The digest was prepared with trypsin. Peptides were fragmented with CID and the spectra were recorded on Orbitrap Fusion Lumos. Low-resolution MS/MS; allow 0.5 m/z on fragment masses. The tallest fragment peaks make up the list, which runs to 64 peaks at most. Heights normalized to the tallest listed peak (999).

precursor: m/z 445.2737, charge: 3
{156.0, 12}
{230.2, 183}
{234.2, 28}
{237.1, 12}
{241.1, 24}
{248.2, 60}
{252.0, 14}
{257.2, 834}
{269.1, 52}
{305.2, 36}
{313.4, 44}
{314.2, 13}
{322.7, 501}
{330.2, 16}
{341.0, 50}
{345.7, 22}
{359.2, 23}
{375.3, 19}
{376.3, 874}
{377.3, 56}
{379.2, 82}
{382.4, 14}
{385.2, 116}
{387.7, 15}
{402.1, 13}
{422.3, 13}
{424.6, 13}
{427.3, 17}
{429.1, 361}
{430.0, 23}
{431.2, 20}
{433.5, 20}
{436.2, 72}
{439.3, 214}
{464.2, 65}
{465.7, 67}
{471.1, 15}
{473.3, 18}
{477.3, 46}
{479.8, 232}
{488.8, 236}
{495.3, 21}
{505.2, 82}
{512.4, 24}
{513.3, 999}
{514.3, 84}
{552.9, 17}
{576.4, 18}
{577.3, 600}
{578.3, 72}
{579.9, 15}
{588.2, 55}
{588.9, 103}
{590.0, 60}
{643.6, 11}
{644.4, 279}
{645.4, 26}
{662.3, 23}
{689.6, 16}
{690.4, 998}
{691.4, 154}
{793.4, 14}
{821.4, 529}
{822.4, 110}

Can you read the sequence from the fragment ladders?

With a charge of 3+, the precursor at m/z 445.2737 amounts to 1332.799 Da as a neutral molecule.

Start at 19.018 (water plus a proton) and follow the y series from the C-terminus:
y1 376.3: +357.3 = K(+229.16)
y2 513.3: +137.0 = H
y3 644.4: +131.1 = M
From the last y ion to the intact peptide (MH+): 689.4 = residues not identified by this step

b series, read from the N-terminus, beginning at a proton (1.007):
b2 464.2: +463.2 = tentatively A + Y, or F + S, or H + P, or M(+15.99) + S, after taking off the terminal +229.16, order unknown
b3 577.3: +113.1 = L/I
b4 690.4: +113.1 = L/I
b5 821.4: +131.0 = M
The last b ion falls 494.4 short of MH+ minus water, which corresponds to tentatively H + K(+229.16), order unknown

From these steps alone: {463.2}LLMHK(+229.16). Leu and Ile weigh the same, so both are written L.

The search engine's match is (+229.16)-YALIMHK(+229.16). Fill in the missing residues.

(+229.16)-YA weighs 463.263, for the gap of 463.2.
Total: 1332.799 Da calculated, 1332.799 Da from the precursor.

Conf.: high, 99%
Matched peaks: y2^2+ (257.2) | y3^2+ (322.7) | b4^2+ (345.7) | y1-NH3 (359.2) | y1 (376.3) | y1 M+1 (377.3) | y4^2+ (379.2) | p-H2O^3+ (439.3) | b2 (464.2) | b6^2+ (479.8) | y2-H2O (495.3) | y2 (513.3) | y2 M+1 (514.3) | b3 (577.3) | b3 M+1 (578.3) | y3 (644.4) | y3 M+1 (645.4) | b4 (690.4) | b4 M+1 (691.4) | b5 (821.4) | b5 M+1 (822.4)